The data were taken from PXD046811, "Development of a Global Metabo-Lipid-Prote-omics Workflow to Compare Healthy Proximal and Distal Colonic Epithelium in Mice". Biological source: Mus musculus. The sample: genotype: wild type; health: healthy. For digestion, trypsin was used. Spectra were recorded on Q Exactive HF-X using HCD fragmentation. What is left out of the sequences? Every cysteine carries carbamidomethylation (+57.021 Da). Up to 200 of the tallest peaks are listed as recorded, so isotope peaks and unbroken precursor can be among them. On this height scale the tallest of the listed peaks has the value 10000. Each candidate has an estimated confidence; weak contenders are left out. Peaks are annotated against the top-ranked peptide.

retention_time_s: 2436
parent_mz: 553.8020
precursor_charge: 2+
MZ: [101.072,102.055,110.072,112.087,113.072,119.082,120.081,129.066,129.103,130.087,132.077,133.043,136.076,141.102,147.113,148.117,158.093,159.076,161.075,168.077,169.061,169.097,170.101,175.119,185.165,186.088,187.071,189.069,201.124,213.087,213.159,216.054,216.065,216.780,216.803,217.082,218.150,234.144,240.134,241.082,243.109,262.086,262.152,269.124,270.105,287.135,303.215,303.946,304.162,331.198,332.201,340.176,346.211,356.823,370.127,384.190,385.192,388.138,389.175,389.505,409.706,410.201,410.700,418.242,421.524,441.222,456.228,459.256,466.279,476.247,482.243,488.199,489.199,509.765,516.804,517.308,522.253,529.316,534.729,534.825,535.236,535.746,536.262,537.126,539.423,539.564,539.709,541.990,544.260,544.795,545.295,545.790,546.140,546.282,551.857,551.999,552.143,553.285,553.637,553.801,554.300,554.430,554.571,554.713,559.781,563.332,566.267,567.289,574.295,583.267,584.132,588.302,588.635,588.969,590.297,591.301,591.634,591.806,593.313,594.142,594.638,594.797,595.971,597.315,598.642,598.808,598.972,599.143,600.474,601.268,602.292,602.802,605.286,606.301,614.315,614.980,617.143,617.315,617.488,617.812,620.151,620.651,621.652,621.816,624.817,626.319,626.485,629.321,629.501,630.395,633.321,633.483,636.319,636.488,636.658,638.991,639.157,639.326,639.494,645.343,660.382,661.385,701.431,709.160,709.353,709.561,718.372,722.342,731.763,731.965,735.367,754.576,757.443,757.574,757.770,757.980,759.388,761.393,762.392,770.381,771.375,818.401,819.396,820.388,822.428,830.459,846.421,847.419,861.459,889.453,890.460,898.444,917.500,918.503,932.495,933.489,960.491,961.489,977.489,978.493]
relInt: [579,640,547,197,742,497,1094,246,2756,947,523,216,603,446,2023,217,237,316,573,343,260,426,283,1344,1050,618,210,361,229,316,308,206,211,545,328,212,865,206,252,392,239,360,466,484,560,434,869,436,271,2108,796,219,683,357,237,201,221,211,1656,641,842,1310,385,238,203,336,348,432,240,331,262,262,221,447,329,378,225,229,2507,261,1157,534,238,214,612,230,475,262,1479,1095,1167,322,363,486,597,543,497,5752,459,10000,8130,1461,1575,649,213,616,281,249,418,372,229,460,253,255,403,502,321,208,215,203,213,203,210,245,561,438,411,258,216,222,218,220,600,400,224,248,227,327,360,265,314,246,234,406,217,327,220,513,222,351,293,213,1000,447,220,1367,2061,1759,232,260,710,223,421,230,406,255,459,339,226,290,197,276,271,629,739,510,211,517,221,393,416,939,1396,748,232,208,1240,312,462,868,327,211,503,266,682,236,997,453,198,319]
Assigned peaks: 147.11: y1 +K | 218.15: y2 +A | 346.21: y4 +GA | 709.35: y7 +SFE | 822.43: y8 +L | 761.39: b6 | 889.45: b8 +GA | 960.49: b9 +A | 129.10: y1-H2O | 130.09: y1-NH3 | 201.12: y2-NH3 | 101.07: a1 | 861.46: a8 | 932.50: a9 | 544.80: prec-H2O^2+ | 553.80: prec^2+ | 102.06: immonium E | 112.09: immonium R-NH3 | 120.08: immonium F | 148.12: y1 isotope | 545.30: prec-H2O^2+ isotope | 554.30: prec^2+ isotope | 762.39: b6 isotope | 890.46: b8 isotope | 961.49: b9 isotope
Candidates:
1. QRLSFEGAAK, very high, 98%
PTMs: none | Calculated monoisotopic mass: 1105.5880 Da | Intensity explained: 29% | Cleavages seen: 5 of 9 | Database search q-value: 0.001 | Taxon: Mus musculus | Precursor neutral mass: 1105.589 Da | Order not shown by the fragments: Q1-R2, S4-E6, G7-A8
Further peaks fit a co-eluting peptide: QGTPMCVPSK/2 at m/z 552.76, with 186.09: b2 | 234.14: y2 | 287.14: b3 | 331.20: y3 | 384.19: b4 | 590.30: y5